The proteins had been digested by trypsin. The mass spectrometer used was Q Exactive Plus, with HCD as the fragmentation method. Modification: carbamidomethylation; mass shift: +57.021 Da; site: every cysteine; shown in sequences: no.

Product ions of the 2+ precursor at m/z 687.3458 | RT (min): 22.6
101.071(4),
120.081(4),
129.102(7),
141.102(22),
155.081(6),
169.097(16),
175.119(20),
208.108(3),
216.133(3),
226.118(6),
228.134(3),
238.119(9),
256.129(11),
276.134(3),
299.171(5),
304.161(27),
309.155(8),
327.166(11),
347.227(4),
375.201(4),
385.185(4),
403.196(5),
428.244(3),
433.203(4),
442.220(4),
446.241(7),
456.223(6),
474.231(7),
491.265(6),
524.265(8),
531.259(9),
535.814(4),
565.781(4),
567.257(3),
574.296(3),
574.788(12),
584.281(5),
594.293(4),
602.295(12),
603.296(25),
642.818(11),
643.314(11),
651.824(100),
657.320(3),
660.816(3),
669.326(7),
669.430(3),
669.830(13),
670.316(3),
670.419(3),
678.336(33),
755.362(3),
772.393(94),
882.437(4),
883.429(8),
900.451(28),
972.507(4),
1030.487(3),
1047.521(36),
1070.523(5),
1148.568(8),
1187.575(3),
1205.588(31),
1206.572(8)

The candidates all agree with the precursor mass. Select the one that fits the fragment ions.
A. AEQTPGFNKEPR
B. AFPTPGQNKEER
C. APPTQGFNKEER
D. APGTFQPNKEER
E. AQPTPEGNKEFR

D, that is, APGTFQPNKEER. b and y ions matched: 2 for A, 5 for B, 8 for C, 18 for D and 2 for E.

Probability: 99%
Explained peaks: 101.071: Imm-Q; 120.081: Imm-F; 141.102: a2+; 155.081: internal PG; 169.097: b2+; 175.119: y1+; 208.108: b3-H2O+; 226.118: b3+; 238.119: internal PGT-H2O; 256.129: internal PGT; 276.134: internal FQ; 299.171: a4+; 304.161: y2+; 309.155: b4-H2O+; 327.166: b4+; 403.196: internal PGTF; 433.203: y3+; 442.220: y7-NH3++; 446.241: a5+; 456.223: b5-H2O+; 474.231: b5+; 524.265: y8++; 531.259: internal PGTFQ; 565.781: y9-H2O++; 574.296: a6+; 574.788: y9++; 584.281: b6-H2O+; 594.293: y10-H2O++; 602.295: b6+; 603.296: y10++; 642.818: y11-H2O++; 643.314: y11-NH3++; 651.824: y11++; 678.336: prec-H2O++; 755.362: y6-NH3+; 772.393: y6+; 882.437: y7-H2O+; 883.429: y7-NH3+; 900.451: y7+; 1030.487: y8-NH3+; 1047.521: y8+; 1070.523: b10+; 1148.568: y9+; 1187.575: y10-H2O+; 1205.588: y10+